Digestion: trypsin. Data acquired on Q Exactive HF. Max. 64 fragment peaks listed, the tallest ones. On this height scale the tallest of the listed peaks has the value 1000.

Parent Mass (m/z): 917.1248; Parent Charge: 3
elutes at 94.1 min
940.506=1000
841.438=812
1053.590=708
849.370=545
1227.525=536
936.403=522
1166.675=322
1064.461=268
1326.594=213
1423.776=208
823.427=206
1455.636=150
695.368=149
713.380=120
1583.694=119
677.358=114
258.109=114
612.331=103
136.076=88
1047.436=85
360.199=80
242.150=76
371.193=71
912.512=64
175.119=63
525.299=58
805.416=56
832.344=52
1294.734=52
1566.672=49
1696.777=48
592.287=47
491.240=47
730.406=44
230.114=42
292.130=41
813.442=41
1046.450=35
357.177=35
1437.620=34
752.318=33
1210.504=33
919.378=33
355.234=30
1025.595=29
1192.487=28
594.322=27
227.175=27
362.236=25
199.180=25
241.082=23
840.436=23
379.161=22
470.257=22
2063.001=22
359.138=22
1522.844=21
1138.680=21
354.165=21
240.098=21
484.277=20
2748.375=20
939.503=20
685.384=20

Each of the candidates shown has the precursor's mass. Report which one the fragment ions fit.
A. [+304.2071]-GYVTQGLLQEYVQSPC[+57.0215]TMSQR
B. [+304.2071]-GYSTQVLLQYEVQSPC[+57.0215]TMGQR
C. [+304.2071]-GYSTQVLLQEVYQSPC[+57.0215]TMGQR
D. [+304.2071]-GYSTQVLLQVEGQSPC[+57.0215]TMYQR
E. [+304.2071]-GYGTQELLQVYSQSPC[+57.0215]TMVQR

[+304.2071]-GYSTQVLLQEVYQSPC[+57.0215]TMGQR, listed as C. Match counts for b and y ions: 3 for A, 20 for B, 24 for C, 15 for D and 3 for E.

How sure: 99%
Interpreted peaks: b6 (940.506), b5 (841.438), b7 (1053.590), y7 (849.370), y10 (1227.525), y8 (936.403), b8 (1166.675), y9 (1064.461), y11 (1326.594), b10 (1423.776), b5-18 (823.427), y12 (1455.636), b4-18 (695.368), b4 (713.380), y13 (1583.694), internal-QE (258.109), b3 (612.331), imm Y (136.076), y9-17 (1047.436), y3 (360.199), internal-LQ (242.150), internal-LQE (371.193), a6 (912.512), y1 (175.119), b2 (525.299), y7-17 (832.344), b9 (1294.734), y13-17 (1566.672), y14 (1696.777), y5 (592.287), y4 (491.240), internal-TQ (230.114), internal-YQ (292.130), a5 (813.442), y9-18 (1046.450), internal-QEV (357.177), y12-18 (1437.620), y6 (752.318), y10-17 (1210.504), y8-17 (919.378), internal-LLQ (355.234), a7 (1025.595), b3-18 (594.322), internal-LL (227.175), b1 (362.236), internal-LL-28 (199.180), internal-YQS (379.161), internal-LQEV (470.257), internal-PC[+57.0215]T (359.138), b11 (1522.844), a8 (1138.680), internal-QE-18 (240.098), internal-LLQE (484.277), a4 (685.384)